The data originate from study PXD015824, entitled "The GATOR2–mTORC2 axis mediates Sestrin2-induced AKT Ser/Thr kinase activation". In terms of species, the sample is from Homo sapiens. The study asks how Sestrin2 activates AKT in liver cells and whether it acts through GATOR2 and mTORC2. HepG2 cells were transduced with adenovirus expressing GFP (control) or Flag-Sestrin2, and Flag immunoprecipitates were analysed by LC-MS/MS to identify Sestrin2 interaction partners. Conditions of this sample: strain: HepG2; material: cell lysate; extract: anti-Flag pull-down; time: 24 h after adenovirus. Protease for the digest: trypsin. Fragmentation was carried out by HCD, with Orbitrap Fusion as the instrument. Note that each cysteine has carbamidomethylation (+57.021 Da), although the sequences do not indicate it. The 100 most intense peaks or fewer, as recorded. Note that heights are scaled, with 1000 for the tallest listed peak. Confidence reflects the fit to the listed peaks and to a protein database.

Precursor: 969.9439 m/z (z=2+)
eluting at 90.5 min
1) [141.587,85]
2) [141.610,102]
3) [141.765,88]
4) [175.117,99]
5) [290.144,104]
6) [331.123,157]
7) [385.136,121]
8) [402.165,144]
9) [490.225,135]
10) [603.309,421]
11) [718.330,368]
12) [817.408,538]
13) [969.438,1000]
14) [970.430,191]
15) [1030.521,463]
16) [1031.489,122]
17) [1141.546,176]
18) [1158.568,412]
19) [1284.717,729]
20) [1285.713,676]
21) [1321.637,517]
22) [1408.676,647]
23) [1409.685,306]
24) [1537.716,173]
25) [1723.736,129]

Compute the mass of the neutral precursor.
That works out to 1937.873 Da: (m/z − 1.00728) × 2.

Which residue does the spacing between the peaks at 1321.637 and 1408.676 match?
The match is serine (S): gap 87.039, residue mass 87.032.

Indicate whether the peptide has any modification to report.
Nope.

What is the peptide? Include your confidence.
SQDAESYQNVVDLAEDR (0.90)

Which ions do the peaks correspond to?
y12+ 1408.68
y7+ 817.41
y11+ 1321.64
y9+ 1030.52
y5+ 603.31
y10+ 1158.57
y6+ 718.33
y12+ isotope 1409.69
y10-NH3+ 1141.55
y13+ 1537.72
b3+ 331.12
b4+ 402.17
y4+ 490.23
b4-NH3+ 385.14
y2+ 290.14
y1+ 175.12

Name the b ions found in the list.
b3 and b4.

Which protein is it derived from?
Zinc finger imprinted 2 (ZIM2, Q9NZV7), residues 97 to 113; number of other genes with the same peptide: 1.